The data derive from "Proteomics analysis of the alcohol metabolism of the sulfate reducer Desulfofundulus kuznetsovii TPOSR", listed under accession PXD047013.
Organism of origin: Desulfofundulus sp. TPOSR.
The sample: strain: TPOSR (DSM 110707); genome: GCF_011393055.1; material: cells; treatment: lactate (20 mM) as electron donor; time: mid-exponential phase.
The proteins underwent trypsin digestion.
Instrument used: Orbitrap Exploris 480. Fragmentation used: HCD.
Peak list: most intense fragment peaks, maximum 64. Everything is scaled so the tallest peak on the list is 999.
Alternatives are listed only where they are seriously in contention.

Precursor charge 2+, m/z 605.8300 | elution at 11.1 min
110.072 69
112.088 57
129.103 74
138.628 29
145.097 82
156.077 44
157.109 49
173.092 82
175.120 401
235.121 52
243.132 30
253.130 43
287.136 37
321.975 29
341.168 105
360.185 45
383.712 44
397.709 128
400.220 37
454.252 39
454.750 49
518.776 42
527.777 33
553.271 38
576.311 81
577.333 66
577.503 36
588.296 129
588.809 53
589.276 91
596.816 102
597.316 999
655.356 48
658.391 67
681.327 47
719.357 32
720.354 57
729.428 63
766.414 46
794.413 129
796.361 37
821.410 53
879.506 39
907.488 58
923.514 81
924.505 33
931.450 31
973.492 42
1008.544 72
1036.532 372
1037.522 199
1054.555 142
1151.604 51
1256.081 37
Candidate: RMGHAGAIIER [0.99]
Modifications: none | Elemental formula: C50H87N19O14S | Share of listed intensity explained: 70% | Bonds covered: 8 of 10 | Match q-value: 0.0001 | Neutral mass: 1209.645 Da
Peak assignments: Imm-H = 110.072; Imm-R-NH3 = 112.088; y1-H2O = 157.109; y1 = 175.120; y2-NH3 = 287.136; b7^2 = 341.168; b8^2 = 397.709; y3-NH3 = 400.220; b9^2 = 454.252; b10^2 = 518.776; y10^2 = 527.777; b5 = 553.271; precursor-H2O^2 = 596.816; precursor-NH3^2 = 597.316; y6 = 658.391; b7 = 681.327; y7 = 729.428; a8 = 766.414; b8 = 794.413; a9 = 879.506; b9 = 907.488; y9 = 923.514; a10 = 1008.544; b10 = 1036.532; y10-NH3 = 1037.522; y10 = 1054.555